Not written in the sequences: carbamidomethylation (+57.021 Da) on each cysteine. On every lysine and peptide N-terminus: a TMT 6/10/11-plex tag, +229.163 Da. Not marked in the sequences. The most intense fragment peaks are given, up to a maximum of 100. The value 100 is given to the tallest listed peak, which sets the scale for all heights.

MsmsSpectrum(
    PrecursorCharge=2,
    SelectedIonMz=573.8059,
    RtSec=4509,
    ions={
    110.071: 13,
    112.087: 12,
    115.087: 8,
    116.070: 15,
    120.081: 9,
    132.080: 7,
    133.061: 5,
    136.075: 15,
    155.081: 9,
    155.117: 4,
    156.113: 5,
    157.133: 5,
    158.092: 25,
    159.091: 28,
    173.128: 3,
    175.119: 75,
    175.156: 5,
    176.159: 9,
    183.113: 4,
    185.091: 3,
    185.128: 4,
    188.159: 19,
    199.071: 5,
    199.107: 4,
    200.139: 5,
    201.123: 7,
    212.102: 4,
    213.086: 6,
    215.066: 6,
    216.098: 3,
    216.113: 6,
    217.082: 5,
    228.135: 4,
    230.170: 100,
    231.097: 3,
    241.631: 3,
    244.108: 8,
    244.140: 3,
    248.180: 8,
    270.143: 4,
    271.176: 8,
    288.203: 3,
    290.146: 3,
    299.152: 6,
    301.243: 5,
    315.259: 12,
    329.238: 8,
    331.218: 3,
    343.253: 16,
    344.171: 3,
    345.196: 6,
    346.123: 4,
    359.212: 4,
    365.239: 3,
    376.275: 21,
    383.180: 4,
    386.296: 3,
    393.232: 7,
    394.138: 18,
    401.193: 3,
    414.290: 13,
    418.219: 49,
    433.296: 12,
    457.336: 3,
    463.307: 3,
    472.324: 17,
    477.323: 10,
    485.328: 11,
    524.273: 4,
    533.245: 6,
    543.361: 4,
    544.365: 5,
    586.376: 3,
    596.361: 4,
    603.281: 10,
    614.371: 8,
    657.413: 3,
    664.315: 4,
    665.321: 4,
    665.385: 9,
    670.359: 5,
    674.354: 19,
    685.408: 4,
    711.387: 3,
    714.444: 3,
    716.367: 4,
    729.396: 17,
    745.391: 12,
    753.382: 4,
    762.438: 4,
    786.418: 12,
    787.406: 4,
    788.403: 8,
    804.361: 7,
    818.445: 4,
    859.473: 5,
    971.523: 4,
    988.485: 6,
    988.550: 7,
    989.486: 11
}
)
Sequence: LAAEDGWR
Probability correct: 90%
Formula: C48[13C]4H80N13[15N]O15; Matched intensity: 44%; Protein: Coronin-2A (CORO2A, Q92828)
Fragment assignments: R-NH3 immonium = 112.087 | y1-NH3+ = 158.092 | W immonium = 159.091 | y1+ = 175.119 | cleaved tag = 230.170 | a1+ = 315.259 | b1+ = 343.253 | y2-NH3+ = 344.171 | a2+ = 386.296 | y3-NH3+ = 401.193 | b2+ = 414.290 | y3+ = 418.219 | a3+ = 457.336 | b3+ = 485.328 | y4+ = 533.245 | a4+ = 586.376 | b4-H2O+ = 596.361 | b4+ = 614.371 | b5-H2O+ = 711.387 | b5+ = 729.396 | b6+ = 786.418 | y7+ = 804.361

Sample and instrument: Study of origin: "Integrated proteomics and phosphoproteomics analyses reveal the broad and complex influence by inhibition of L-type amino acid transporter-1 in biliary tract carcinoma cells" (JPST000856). Source species: Homo sapiens. The digestion used trypsin. Instrument = Q Exactive.